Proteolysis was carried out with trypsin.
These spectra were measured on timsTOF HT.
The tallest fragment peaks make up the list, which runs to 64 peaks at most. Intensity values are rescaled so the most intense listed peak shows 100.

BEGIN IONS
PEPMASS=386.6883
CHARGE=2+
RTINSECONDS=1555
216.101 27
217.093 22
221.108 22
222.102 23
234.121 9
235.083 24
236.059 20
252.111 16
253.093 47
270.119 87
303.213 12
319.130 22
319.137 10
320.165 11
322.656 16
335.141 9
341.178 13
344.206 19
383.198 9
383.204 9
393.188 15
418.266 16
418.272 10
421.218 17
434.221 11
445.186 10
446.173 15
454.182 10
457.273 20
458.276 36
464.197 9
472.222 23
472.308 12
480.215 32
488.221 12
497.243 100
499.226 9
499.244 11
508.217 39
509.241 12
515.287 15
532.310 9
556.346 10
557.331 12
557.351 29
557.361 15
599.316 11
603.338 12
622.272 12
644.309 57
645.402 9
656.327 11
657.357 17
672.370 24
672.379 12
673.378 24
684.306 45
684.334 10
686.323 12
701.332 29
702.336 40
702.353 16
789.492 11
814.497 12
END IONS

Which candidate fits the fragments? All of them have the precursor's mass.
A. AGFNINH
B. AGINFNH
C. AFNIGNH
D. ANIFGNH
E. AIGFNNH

A; AGFNINH. For the b and y ions, the match counts are 6 for A, 4 for B, 2 for C, 2 for D and 2 for E.

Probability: 99%
Annotation:
497.243 y4
270.119 y2
644.309 y5
253.093 y2-17
684.306 y6-17
480.215 y4-17
701.332 y6
322.656 y5^2
319.137 internal-GFN
383.204 y3